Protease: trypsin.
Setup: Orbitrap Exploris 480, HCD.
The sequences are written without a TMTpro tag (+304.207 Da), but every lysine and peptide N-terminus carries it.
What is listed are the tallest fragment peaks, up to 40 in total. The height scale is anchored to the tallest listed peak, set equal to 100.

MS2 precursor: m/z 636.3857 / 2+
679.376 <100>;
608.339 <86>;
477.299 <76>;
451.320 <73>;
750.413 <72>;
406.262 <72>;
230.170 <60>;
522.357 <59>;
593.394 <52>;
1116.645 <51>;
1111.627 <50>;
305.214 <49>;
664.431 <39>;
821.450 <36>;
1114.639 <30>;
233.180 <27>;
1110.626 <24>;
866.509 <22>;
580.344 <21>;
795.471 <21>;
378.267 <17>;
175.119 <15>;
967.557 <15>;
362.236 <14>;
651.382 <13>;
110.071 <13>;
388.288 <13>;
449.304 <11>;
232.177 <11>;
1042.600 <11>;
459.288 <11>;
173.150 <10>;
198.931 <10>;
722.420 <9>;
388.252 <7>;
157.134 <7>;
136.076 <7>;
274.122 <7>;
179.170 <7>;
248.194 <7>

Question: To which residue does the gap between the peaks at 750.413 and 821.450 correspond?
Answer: With a residue mass of 71.037, alanine (A) matches the gap of 71.037.

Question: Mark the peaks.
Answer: 451.320 -> y1 +K | 522.357 -> y2 +A | 593.394 -> y3 +A | 664.431 -> y4 +A | 795.471 -> y5 +M | 866.509 -> y6 +A | 406.262 -> b1 +T | 477.299 -> b2 +A | 608.339 -> b3 +M | 679.376 -> b4 +A | 750.413 -> b5 +A | 821.450 -> b6 +A | 459.288 -> b2-H2O | 378.267 -> a1 | 449.304 -> a2 | 580.344 -> a3 | 651.382 -> a4 | 722.420 -> a5 | 274.122 -> int(AMA) | 305.214 -> whole tag

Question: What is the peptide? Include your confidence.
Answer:
  TAMAAAK (0.99)